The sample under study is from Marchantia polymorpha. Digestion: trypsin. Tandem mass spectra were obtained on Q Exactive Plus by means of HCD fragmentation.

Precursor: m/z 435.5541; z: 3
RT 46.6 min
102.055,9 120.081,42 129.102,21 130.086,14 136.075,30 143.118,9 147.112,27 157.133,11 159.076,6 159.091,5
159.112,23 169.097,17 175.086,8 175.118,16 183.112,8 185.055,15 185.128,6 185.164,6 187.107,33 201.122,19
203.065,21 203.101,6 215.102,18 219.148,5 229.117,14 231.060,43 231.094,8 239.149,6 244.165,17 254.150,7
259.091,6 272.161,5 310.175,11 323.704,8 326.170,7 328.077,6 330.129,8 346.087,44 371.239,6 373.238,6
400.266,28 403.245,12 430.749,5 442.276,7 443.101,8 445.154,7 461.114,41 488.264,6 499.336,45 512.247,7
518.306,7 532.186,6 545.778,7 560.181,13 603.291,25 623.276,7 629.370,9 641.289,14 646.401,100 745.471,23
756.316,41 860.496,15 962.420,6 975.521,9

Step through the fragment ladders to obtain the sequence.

For the precursor at m/z 435.5541 in charge state 3+, the neutral mass is 1303.640 Da.

The y-ion series, read from the C-terminus, with a start of 19.018 (water plus a proton):
y1 147.112: +128.094 = K
y2 244.165: +97.053 = P
y3 400.266: +156.101 = R
y4 499.336: +99.070 = V
y5 646.401: +147.065 = F
y6 745.471: +99.070 = V
y7 860.496: +115.025 = D
y8 975.521: +115.025 = D
Last y ion to whole peptide (MH+): 329.13 = an open gap

b ions in order from the N-terminus, measured from a proton (1.007):
b2 215.102: +214.095 = a mass that would fit D + V
b3 330.129: +115.027 = D
b4 445.154: +115.025 = D
b5 560.181: +115.027 = D

So far the sequence reads [214.095 Da]DDDVFVRPK, with masses in place of the unread parts.

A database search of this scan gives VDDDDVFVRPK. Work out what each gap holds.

214.095: VD, 214.095 by calculation
The peptide's calculated mass is 1303.641 Da.

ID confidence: firm
Ion assignments:
- 120.081: immonium F
- 129.102: y1-H2O
- 130.086: y1-NH3
- 147.112: y1
- 187.107: a2
- 203.065: internal DD-CO
- 215.102: b2
- 231.060: internal DD
- 244.165: y2
- 323.704: y5(2+)
- 330.129: b3
- 346.087: internal DDD
- 373.238: y6(2+)
- 400.266: y3
- 403.245: internal FVR
- 430.749: y7(2+)
- 445.154: b4
- 461.114: internal DDDD
- 488.264: y8(2+)
- 499.336: y4
- 532.186: a5
- 545.778: y9(2+)
- 560.181: b5
- 603.291: y10(2+)
- 629.370: y5-NH3
- 646.401: y5
- 745.471: y6
- 860.496: y7
- 975.521: y8